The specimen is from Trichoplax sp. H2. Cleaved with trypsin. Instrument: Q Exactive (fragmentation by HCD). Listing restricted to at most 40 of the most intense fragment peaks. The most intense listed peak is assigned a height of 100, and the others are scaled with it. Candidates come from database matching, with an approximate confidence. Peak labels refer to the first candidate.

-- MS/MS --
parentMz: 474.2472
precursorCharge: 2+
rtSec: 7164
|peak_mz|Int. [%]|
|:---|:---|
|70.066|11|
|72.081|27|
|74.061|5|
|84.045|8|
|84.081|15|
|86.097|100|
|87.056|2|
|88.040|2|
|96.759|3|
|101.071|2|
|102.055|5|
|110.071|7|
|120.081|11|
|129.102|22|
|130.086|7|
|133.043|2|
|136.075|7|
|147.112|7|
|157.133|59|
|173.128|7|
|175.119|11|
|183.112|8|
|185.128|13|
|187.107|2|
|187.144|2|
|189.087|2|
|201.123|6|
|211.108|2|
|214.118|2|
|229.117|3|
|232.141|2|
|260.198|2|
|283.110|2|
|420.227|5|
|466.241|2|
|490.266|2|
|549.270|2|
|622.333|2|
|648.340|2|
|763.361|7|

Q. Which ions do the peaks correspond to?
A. 72.081: V immonium, 84.045: E-H2O immonium, 84.081: K-NH3 immonium, 86.097: L/I immonium, 88.040: D immonium, 102.055: E immonium, 129.102: y1-H2O, 130.086: y1-NH3, 133.043: C(cam) immonium, 147.112: y1, 157.133: a2, 185.128: b2, 201.123: int(ID-CO), 229.117: int(ID), 260.198: y2, 420.227: y3, 549.270: y4, 648.340: y5, 763.361: y6

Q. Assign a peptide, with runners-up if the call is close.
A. AIDVEC(+57.02)LK (0.99)